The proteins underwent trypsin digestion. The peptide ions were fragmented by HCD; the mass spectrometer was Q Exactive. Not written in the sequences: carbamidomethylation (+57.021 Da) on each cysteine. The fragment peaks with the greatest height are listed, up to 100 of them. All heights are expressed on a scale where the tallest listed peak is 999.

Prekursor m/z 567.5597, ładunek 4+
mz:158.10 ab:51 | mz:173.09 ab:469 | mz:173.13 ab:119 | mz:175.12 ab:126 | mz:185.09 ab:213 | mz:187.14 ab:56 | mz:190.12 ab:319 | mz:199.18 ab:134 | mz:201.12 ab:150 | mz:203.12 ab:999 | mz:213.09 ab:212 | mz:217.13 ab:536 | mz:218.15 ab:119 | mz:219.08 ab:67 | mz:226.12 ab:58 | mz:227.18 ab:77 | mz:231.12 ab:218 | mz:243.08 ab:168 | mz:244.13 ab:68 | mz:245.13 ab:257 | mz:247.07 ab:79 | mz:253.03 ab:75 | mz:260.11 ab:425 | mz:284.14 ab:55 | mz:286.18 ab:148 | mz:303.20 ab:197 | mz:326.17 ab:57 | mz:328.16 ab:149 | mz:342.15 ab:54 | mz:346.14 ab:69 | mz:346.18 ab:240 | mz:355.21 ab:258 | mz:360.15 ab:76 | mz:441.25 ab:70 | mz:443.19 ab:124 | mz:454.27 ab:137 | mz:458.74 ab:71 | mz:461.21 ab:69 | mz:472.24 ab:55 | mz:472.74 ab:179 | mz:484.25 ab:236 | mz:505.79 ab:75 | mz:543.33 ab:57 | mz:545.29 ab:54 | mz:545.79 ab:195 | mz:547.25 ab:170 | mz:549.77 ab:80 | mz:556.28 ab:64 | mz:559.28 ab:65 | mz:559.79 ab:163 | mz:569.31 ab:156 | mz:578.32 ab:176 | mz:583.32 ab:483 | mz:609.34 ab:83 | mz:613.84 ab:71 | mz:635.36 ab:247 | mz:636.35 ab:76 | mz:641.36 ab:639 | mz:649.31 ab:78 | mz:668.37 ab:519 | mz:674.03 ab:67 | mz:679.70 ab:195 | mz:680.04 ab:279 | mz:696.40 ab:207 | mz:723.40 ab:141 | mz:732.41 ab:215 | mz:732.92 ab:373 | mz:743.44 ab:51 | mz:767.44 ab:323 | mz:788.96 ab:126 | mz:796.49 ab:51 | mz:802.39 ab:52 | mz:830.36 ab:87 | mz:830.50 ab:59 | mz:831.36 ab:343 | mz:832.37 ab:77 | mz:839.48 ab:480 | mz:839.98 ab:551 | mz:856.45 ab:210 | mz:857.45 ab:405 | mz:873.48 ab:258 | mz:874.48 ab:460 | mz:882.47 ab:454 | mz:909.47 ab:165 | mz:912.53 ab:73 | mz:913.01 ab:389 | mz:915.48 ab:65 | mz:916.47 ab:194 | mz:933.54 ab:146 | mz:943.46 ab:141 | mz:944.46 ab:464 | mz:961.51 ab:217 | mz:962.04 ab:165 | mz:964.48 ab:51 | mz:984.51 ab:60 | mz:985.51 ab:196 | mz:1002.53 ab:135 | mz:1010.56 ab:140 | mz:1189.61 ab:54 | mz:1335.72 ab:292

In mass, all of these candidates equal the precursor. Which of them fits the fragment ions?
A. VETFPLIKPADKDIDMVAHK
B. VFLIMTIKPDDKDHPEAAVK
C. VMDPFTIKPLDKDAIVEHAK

Choice C, VMDPFTIKPLDKDAIVEHAK. Count of matched b and y ions: 2 for A, 1 for B and 20 for C.

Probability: 0.99
Identified fragments: 201.12 [y2-NH3], 203.12 [a2], 218.15 [y2], 231.12 [b2], 326.17 [PLD internal], 328.16 [PFT-H2O internal], 346.14 [b3], 346.18 [PFT internal], 355.21 [y3], 360.15 [DPF internal], 443.19 [b4], 454.27 [KPLD internal], 461.21 [DPFT internal], 472.24 [LDKD internal], 484.25 [y4], 505.79 [y9++], 583.32 [y5], 641.36 [y17+++], 668.37 [y12++], 679.70 [y18+++], 680.04 [y18+++ 13C], 696.40 [y6], 732.41 [y13++], 732.92 [y13++ 13C], 767.44 [y7], 788.96 [y14++], 839.48 [y15++], 839.98 [y15++ 13C], 882.47 [y8], 913.01 [y16++], 1010.56 [y9], 1335.72 [y12]